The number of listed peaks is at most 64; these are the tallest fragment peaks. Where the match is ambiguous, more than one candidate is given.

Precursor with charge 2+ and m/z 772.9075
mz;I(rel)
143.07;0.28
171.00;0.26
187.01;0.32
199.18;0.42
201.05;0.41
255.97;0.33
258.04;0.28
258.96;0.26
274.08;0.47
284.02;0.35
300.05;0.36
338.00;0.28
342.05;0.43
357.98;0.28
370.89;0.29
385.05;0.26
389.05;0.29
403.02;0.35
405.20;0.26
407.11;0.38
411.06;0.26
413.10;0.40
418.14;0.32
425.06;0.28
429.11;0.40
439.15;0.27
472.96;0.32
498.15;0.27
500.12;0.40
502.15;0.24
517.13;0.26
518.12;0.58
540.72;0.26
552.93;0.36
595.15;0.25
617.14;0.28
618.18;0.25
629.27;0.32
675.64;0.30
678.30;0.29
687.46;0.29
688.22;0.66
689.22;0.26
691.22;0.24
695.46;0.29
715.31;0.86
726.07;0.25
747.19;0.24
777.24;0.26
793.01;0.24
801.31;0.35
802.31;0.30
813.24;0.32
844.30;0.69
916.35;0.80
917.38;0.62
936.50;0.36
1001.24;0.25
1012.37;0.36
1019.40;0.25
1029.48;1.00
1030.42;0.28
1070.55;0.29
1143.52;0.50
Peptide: SGEELIDIAVEELK
Confidence: 99%
Formula: C67H113N15O26
Explained intensity: 28%
Bonds covered: 9 of 13
Stretches of unproven order: S1-E3, E12-K14
Assigned peaks: 255.97 [b3-H2O], 274.08 [b3], 385.05 [b4-H2O], 389.05 [y3], 403.02 [b4], 498.15 [b5-H2O], 518.12 [y4], 617.14 [y5], 629.27 [b6], 688.22 [y6], 689.22 [y6+i], 801.31 [y7], 916.35 [y8], 1029.48 [y9], 1030.42 [y9+i]

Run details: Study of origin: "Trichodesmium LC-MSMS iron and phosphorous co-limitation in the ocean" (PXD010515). Taxonomy: Trichodesmium erythraeum IMS101. Conditions of this sample: strain: IMS101. The enzyme used for digestion was trypsin. Source instrument: Orbitrap Fusion. Fragments were measured at unit resolution, so match them within 0.5 m/z.